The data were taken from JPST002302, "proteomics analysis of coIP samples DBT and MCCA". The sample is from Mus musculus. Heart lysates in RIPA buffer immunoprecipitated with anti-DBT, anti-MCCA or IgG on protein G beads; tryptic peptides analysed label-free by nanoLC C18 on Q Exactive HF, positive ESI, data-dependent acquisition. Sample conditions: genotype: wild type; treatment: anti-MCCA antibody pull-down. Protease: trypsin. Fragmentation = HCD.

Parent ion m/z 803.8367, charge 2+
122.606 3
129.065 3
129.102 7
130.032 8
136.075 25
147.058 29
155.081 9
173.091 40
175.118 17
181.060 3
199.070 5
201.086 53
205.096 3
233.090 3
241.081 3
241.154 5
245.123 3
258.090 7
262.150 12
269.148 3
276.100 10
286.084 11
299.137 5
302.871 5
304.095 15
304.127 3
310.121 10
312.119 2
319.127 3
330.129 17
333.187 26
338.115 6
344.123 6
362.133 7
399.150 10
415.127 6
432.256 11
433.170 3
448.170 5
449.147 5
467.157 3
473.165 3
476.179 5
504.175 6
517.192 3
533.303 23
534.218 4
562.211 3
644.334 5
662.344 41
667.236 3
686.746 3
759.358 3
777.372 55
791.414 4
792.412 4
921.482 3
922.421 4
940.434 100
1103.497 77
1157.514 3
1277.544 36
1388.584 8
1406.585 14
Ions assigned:
175.12,y1
262.15,y2
333.19,y3
432.26,y4
533.30,y5
662.34,y6
777.37,y7
940.43,y8
1103.50,y9
1277.54,y10
1406.59,y11
201.09,b2
330.13,b3
504.18,b4
667.24,b5
245.12,y2-NH3
644.33,y6-H2O
759.36,y7-H2O
922.42,y8-H2O
1388.58,y11-H2O
312.12,b3-H2O
173.09,a2
476.18,a4
276.10,int. EC[Propionamide]-CO
286.08,int. EC[Propionamide]-H2O
304.10,int. EC[Propionamide]
310.12,int. C[Propionamide]Y-CO
338.12,int. C[Propionamide]Y
449.15,int. EC[Propionamide]Y-H2O
467.16,int. EC[Propionamide]Y
136.08,Y immonium
Peptide candidates:
1) AEEC[Propionamide]YYDETVASR [probable]
PTMs: propionamide on C4 | Bonds covered: 11 of 12 | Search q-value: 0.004 | Residues the ladder does not order: A1-E2